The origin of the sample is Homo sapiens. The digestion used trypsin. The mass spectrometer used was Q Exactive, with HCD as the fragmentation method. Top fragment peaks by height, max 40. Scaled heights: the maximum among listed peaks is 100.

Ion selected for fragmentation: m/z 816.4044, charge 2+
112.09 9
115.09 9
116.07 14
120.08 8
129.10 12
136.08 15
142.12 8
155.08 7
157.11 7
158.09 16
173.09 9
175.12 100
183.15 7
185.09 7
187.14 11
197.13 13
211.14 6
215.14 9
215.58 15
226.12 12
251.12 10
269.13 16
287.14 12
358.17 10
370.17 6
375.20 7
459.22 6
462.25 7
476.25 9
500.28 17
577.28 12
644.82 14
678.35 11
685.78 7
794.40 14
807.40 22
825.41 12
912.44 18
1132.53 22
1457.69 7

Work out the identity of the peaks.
{"175.12": "y1", "375.20": "y3", "476.25": "y4", "678.35": "y6", "825.41": "y7", "912.44": "y8", "1132.53": "y10", "644.82": "y11(2+)", "215.14": "b2", "500.28": "b4", "807.40": "b7", "1457.69": "b13", "157.11": "y1-H2O", "158.09": "y1-NH3", "287.14": "y2-NH3", "358.17": "y3-NH3", "459.22": "y4-NH3", "197.13": "b2-H2O", "187.14": "a2", "155.08": "int(TA-H2O)", "173.09": "int(TA)", "112.09": "imm R-NH3", "120.08": "imm F", "136.08": "imm Y"}

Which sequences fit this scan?
LTERGYSFTTTAER
Confidence: 99%
Not ruled out: none

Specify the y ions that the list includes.
y1, y3, y4, y6, y7, y8, y10 and y11.

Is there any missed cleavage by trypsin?
1 (after R4).

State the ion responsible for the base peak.
The ion at m/z 175.12 is y1, corresponding to the last residue (R), charge 1+.

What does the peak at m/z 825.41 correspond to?
The signal at m/z 825.41 is annotated y7: the last 7 residues (FTTTAER), charge 1+.